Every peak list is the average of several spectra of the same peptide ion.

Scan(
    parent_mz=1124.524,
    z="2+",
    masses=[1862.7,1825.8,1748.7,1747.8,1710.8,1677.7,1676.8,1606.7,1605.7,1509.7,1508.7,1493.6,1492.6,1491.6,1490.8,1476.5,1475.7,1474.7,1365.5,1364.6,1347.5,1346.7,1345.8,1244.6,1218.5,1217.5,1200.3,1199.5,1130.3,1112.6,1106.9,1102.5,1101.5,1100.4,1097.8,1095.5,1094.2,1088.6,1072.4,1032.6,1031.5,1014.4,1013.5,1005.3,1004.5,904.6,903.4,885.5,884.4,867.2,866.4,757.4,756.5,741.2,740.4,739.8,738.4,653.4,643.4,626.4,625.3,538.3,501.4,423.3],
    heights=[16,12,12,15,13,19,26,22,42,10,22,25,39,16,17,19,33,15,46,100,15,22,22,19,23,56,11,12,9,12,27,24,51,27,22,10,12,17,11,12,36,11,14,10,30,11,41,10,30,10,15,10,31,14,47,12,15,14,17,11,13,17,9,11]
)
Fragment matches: y11+ (1364.6) | y10+ (1217.5) | y6+ (740.4) | y11+ iso1 (1365.5) | y13+ (1605.7) | y7+ (903.4) | y12+ (1492.6) | b10+ (1031.5) | b8+ (756.5) | b9+ (884.4) | y8+ (1004.5) | y9-H2O+ (1100.4) | y14+ (1676.8) | y12+ iso1 (1493.6) | y10+ iso1 (1218.5) | b13+ (1345.8) | y13+ iso1 (1606.7) | b14+ (1508.7) | b13+ iso1 (1346.7) | y14+ iso1 (1677.7) | b12+ (1244.6) | b7+ (643.4) | y4+ (538.3) | b14-H2O+ (1490.8) | y16+ (1862.7) | b8-H2O+ (738.4) | b9-H2O+ (866.4) | y15+ (1747.8) | y5+ (653.4) | b10-H2O+ (1013.5) | b16+ (1710.8) | b7-H2O+ (625.3) | y15+ iso1 (1748.7) | b11-H2O+ (1112.6) | b10+ iso1 (1032.6) | b17+ (1825.8) | y10-H2O+ (1199.5) | y7+ iso1 (904.6) | y10-H2O+ iso1 (1200.3) | b10-H2O+ iso1 (1014.4) | y3+ (423.3) | b8+ iso1 (757.4) | b9+ iso1 (885.5) | b14+ iso1 (1509.7)
Rank 1: SGQLDAALQFVNTYSDDFEK
How sure: near certain
Chemical formula: C99H146N24O36
Monoisotopic mass: 2247.0332 Da
Intensity explained: 75%

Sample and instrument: Sample source (organism): Schizosaccharomyces pombe. For these spectra the fragmentation method was CID. Fragments were measured at unit resolution, so match them within 0.5 m/z.